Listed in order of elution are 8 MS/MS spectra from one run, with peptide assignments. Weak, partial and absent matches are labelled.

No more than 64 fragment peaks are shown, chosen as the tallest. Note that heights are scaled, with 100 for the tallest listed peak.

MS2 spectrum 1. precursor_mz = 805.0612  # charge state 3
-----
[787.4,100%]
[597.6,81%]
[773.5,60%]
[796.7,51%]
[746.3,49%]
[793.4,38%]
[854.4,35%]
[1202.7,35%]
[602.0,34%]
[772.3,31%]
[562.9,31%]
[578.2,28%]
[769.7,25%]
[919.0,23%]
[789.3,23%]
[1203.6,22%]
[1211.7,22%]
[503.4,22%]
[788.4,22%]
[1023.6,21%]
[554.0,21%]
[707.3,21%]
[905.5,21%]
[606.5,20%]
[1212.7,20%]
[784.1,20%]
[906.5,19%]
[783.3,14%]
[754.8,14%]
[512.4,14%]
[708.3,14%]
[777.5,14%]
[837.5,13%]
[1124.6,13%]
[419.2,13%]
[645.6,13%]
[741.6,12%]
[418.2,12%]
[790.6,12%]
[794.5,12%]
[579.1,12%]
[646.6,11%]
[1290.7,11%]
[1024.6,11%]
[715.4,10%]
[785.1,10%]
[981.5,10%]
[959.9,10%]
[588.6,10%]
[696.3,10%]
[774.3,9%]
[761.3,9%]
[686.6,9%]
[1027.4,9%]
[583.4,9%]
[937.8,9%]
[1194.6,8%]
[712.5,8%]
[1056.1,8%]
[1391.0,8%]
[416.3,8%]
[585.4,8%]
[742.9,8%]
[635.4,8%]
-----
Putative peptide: [TMT6plex]-NYQMASVTSPSLVVEC[Carbamidomethyl]GGER
How sure: 0.90
Mods: a TMT 6/10/11-plex tag on the N-terminus and carbamidomethylation on C16; Error: +0.1 ppm; Intensity explained: 32%; Residues the ladder does not order: N1-Q3, M4-A5, S6-V7, P10-L12, G17-R20
Matched peaks: y4 at 418.2 | b8 2+ at 562.9 | y5 at 578.2 | y5 isotope at 579.1 | y11 2+ at 602.0 | b3 at 635.4 | y12 2+ at 645.6 | y6 at 707.3 | y7-NH3 or y15 2+ at 789.3 | b5 at 837.5 | b14 2+ at 854.4 | y8 at 905.5 | b7 at 1023.6 | b7 isotope at 1024.6 | b8 at 1124.6 | b9-NH3 at 1194.6 | y11 at 1202.7 | y11 isotope at 1203.6 | b9 at 1211.7 | b9 isotope at 1212.7 | b10-H2O at 1290.7

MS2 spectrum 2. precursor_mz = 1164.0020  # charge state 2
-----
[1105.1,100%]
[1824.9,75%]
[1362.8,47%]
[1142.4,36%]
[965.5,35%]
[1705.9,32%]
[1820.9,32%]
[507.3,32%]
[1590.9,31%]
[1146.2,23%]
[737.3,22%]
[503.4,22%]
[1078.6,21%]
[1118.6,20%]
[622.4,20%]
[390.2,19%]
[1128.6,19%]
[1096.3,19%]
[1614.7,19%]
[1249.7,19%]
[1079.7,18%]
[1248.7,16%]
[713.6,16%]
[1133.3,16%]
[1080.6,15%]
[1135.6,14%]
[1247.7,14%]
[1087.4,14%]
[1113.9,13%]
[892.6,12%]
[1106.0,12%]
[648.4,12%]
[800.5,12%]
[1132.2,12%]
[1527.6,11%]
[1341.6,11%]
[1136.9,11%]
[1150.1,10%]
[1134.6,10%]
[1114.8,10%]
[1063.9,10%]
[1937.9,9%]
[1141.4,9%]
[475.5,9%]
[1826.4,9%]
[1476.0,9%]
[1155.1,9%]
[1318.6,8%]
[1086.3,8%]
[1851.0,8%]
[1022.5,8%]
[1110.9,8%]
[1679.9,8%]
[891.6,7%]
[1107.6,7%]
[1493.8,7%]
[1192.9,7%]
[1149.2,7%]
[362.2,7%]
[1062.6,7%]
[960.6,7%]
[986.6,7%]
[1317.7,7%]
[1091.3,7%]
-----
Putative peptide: [TMT6plex]-C[Carbamidomethyl]IPISWTC[Carbamidomethyl]DLDDDC[Carbamidomethyl]GDR
How sure: 0.99
Mods: a TMT 6/10/11-plex tag on the N-terminus, carbamidomethylation on C1, carbamidomethylation on C8 and carbamidomethylation on C14; Error: +1.2 ppm; Intensity explained: 47%; Residues the ladder does not order: P3-I4, T7-C8, C14-R17
Matched peaks: a1 at 362.2 | b1 at 390.2 | a2 at 475.5 | b2 at 503.4 | y4 at 507.3 | y5 at 622.4 | b4 at 713.6 | y6 at 737.3 | b5 at 800.5 | y16-H2O 2+ at 960.6 | y8 at 965.5 | b6 at 986.6 | y9-H2O at 1062.6 | p-H2O 2+ at 1155.1 | b8 at 1247.7 | y11 at 1341.6 | b9 at 1362.8 | b10 at 1476.0 | y12 at 1527.6 | b11 at 1590.9 | y13 at 1614.7 | b12 at 1705.9 | b13 at 1820.9 | y15 at 1824.9 | y16 at 1937.9

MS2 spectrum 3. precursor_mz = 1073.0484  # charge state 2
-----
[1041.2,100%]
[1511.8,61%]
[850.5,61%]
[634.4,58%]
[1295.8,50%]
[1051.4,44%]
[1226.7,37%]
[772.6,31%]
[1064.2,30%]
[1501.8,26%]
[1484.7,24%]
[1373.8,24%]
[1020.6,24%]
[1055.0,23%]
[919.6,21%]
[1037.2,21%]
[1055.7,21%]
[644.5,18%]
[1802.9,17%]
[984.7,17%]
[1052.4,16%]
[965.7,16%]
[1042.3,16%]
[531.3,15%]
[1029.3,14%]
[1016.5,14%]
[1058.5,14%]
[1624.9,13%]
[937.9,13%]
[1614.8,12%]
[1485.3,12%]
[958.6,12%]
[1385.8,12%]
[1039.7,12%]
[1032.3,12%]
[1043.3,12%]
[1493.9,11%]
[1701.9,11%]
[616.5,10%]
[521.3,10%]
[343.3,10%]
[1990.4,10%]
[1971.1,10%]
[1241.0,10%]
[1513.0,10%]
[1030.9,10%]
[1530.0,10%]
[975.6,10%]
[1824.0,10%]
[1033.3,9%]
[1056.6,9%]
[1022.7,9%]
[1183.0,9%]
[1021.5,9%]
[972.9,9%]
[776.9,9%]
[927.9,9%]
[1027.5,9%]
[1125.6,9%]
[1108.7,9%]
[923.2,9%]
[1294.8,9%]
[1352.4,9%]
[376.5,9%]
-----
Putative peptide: [TMT6plex]-LTSIQFTC[Carbamidomethyl]DTDIAQFR
How sure: 0.99
Mods: a TMT 6/10/11-plex tag on the N-terminus and carbamidomethylation on C8; Error: +2.2 ppm; Intensity explained: 51%; Residues the ladder does not order: T10-D11, A13-Q14
Matched peaks: b1 at 343.3 | y4 at 521.3 | b3 at 531.3 | a4 at 616.5 | y5 at 634.4 | b4 at 644.5 | b5 at 772.6 | y7 at 850.5 | b6 at 919.6 | y8 at 965.7 | b7 at 1020.6 | b7 isotope at 1021.5 | p-H2O 2+ at 1064.2 | y9 at 1125.6 | y10 at 1226.7 | b9 at 1295.8 | y11 at 1373.8 | y12 at 1501.8 | b11 at 1511.8 | b11 isotope at 1513.0 | y13 at 1614.8 | b12 at 1624.9 | y14 at 1701.9 | y15 at 1802.9 | b14 at 1824.0 | b15 at 1971.1

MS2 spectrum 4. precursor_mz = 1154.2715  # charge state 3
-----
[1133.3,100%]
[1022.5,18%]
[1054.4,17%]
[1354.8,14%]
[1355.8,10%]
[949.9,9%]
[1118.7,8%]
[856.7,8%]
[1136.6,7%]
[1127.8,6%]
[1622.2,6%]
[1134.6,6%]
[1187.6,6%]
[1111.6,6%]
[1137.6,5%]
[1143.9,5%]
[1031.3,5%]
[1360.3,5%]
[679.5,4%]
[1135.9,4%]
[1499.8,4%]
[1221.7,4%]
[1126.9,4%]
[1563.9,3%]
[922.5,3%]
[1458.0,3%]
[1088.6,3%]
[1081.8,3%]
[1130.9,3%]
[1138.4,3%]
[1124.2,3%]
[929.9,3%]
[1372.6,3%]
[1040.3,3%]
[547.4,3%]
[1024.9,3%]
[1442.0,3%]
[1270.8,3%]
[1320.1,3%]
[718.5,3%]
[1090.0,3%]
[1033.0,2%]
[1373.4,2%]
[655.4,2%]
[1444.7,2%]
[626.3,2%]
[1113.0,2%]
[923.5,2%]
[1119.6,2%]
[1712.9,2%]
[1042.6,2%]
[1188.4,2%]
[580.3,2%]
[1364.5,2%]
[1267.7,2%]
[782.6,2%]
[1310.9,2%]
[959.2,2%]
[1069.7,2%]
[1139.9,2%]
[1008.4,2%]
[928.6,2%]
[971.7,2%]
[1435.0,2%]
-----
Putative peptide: [TMT6plex]-GLM[Oxidation]GNPIC[Carbamidomethyl]SPQYWK[TMT6plex]PSTFGGEVGFK[TMT6plex]
How sure: 0.99
Mods: a TMT 6/10/11-plex tag on the N-terminus, oxidation on M3, carbamidomethylation on C8, a TMT 6/10/11-plex tag on K14 and a TMT 6/10/11-plex tag on K25; Error: -0.0 ppm; Intensity explained: 33%; Residues the ladder does not order: G1-M3, G4-N5, P6-I7, P10-Q11, P15-T17, G19-E21, G23-K25
Matched peaks: b3 at 547.4 | y3 at 580.3 | y4 at 679.5 | b5 at 718.5 | b12 2+ at 782.6 | y12 2+ at 856.7 | y7 at 922.5 | y7 isotope at 923.5 | b7 at 928.6 | y13 2+ at 949.9 | y14-H2O 2+ or y14-NH3 2+ at 1022.5 | y14 2+ at 1031.3 | b14 2+ at 1054.4 | y8 at 1069.7 | b8 at 1088.6 | y16 2+ at 1143.9 | y11 at 1354.8 | y11 isotope at 1355.8 | y22 2+ at 1458.0 | b12 at 1563.9

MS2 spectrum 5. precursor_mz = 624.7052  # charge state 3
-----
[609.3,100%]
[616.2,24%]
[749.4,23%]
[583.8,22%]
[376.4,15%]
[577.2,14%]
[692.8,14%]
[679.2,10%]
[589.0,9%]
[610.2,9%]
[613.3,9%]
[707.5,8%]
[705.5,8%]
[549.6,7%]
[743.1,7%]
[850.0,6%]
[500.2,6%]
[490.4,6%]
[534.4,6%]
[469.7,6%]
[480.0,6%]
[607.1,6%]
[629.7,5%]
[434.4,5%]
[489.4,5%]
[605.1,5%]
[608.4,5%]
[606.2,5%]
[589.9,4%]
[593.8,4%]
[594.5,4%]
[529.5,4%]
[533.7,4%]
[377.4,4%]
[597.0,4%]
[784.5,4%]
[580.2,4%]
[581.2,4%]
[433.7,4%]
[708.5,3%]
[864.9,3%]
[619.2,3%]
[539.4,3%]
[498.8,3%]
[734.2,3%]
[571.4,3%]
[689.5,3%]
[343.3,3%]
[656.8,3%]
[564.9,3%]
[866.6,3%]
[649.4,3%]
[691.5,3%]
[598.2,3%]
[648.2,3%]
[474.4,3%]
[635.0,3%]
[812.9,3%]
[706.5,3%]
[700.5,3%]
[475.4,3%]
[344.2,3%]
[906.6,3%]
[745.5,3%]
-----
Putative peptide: [TMT6plex]-QMVVPGSLASPSLK[TMT6plex]
How sure: 0.45
Matched peaks: y1 at 376.4 | y1 isotope at 377.4 | y12 2+ or b12 2+ at 692.8 | b5 at 784.5

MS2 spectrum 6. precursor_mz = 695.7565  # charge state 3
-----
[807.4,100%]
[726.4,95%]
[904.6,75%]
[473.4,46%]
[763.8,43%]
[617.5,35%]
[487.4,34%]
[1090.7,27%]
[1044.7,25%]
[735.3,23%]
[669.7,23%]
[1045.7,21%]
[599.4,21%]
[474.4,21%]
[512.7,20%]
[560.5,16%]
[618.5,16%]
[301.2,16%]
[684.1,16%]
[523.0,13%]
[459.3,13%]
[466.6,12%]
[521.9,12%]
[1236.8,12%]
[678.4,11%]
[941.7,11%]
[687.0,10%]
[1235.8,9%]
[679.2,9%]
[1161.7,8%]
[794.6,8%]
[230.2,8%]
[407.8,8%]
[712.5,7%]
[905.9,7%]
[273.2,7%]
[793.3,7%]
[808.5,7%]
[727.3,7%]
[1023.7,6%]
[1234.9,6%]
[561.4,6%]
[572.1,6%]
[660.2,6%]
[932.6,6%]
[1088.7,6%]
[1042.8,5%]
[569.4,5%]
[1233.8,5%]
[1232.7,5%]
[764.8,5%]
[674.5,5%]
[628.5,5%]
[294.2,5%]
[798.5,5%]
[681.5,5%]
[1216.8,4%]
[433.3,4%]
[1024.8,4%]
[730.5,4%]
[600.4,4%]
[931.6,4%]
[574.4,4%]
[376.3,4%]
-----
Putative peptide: [TMT6plex]-SIDSSIVLPLTLGSPK[TMT6plex]
How sure: 0.99
Mods: a TMT 6/10/11-plex tag on the N-terminus and a TMT 6/10/11-plex tag on K16; Error: -1.0 ppm; Intensity explained: 57%; Residues the ladder does not order: S1-S5, I6-V7, P9-T11
Matched peaks: y1 at 376.3 | b7 2+ at 466.6 | y2 at 473.4 | y8-H2O 2+ at 512.7 | b8 2+ at 523.0 | y3 at 560.5 | y3 isotope at 561.4 | y4-H2O at 599.4 | y4 at 617.5 | y4 isotope at 618.5 | b11-H2O 2+ at 669.7 | b11 2+ at 678.4 | y11 2+ at 684.1 | y5-H2O at 712.5 | b12-H2O 2+ at 726.4 | y5 at 730.5 | b12 2+ at 735.3 | b13 2+ at 763.8 | b14 2+ at 807.4 | b7 at 931.6 | y8-H2O at 1023.7 | y8-H2O isotope at 1024.8 | b8 at 1044.7 | b10-H2O or y10-NH3 at 1236.8

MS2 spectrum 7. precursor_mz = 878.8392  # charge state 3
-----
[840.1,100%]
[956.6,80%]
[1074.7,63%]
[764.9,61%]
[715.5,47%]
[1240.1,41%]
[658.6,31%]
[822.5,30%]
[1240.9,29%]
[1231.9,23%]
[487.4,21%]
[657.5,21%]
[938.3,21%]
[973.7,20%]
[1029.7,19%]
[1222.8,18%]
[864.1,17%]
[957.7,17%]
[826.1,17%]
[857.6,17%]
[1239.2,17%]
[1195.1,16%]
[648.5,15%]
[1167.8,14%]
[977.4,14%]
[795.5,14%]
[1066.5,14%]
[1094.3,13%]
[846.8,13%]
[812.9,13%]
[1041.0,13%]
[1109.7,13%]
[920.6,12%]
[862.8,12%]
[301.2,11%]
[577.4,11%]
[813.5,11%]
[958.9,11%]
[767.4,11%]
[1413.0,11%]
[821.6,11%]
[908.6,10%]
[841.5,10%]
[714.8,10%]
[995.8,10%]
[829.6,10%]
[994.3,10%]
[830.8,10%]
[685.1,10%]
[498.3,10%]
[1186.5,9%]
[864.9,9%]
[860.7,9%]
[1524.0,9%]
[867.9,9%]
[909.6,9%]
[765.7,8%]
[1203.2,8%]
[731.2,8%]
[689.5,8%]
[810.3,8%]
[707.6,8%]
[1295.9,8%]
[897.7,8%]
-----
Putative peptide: [TMT6plex]-AFEAFLSNIVK[TMT6plex]PVASDIQAR
How sure: 0.99
Mods: a TMT 6/10/11-plex tag on the N-terminus and a TMT 6/10/11-plex tag on K11; Error: +0.4 ppm; Intensity explained: 48%; Residues the ladder does not order: V10-K11, P12-V13, S15-D16, I17-Q18, A19-R20
Matched peaks: b1 at 301.2 | y4 at 487.4 | b3 at 577.4 | b4 at 648.5 | y6 at 689.5 | b5 at 795.5 | b11 2+ at 840.1 | y8-H2O at 841.5 | y14 2+ at 864.1 | b6 at 908.6 | y15 2+ at 920.6 | b13 2+ at 938.3 | y9 at 956.6 | y9 isotope at 957.7 | b14 2+ at 973.7 | y16 2+ at 994.3 | b7 at 995.8 | y17 2+ at 1029.7 | b16 2+ at 1074.7 | y18 2+ at 1094.3 | b8 at 1109.7 | y19 2+ at 1167.8 | b18-H2O 2+ at 1186.5 | b18 2+ at 1195.1 | b9 at 1222.8 | y11 at 1413.0

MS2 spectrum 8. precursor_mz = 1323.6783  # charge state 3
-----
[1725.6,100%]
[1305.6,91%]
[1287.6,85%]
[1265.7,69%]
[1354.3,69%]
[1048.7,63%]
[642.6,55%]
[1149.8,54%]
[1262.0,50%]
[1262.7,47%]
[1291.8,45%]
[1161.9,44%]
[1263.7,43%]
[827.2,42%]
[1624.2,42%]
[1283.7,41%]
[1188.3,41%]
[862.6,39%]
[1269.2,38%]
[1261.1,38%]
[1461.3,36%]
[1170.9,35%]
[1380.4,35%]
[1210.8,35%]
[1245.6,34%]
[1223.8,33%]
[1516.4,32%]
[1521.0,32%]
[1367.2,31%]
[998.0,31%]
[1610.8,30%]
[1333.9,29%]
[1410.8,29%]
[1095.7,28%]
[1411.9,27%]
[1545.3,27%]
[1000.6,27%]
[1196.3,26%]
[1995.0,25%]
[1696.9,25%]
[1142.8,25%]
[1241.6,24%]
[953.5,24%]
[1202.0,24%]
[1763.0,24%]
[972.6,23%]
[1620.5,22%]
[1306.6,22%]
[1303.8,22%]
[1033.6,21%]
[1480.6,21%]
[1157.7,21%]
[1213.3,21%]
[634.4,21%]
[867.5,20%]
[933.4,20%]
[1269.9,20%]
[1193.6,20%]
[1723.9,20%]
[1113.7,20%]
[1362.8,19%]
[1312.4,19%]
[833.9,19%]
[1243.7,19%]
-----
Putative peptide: [TMT6plex]-GLLEPQIDDPDSNLEEVIDEANALTSVDNLGSK[TMT6plex]
How sure: 0.90
Mods: a TMT 6/10/11-plex tag on the N-terminus and a TMT 6/10/11-plex tag on K33; Error: -0.6 ppm; Intensity explained: 39%; Residues the ladder does not order: G1-E4, P5-D8, P10-E16, V17-I18, E20-A21, S26-V27, D28-L30, G31-K33
Matched peaks: b4 at 642.6 | y6 at 862.6 | b16 2+ at 998.0 | y8 at 1048.7 | b8 at 1095.7 | y9 at 1149.8 | b19 2+ at 1161.9 | b9 at 1210.8 | b21 2+ at 1262.0 | y10 at 1262.7 | y10 isotope at 1263.7 | y11 at 1333.9 | b23 2+ at 1354.3 | y24 2+ at 1380.4 | b24 2+ at 1410.8 | b25 2+ at 1461.3 | b27-H2O 2+ at 1545.3 | b30 2+ at 1725.6 | y15 at 1763.0 | b16 at 1995.0

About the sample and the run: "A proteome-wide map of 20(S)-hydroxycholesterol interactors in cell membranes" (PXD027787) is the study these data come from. The material is from Mus musculus. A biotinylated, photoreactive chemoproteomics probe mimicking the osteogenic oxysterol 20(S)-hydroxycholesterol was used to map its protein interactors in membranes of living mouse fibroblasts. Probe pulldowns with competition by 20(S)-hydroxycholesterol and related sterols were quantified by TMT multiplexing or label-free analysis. The digestion used trypsin. Fragmentation was done with CID. Low-resolution MS/MS; allow 0.5 m/z on fragment masses.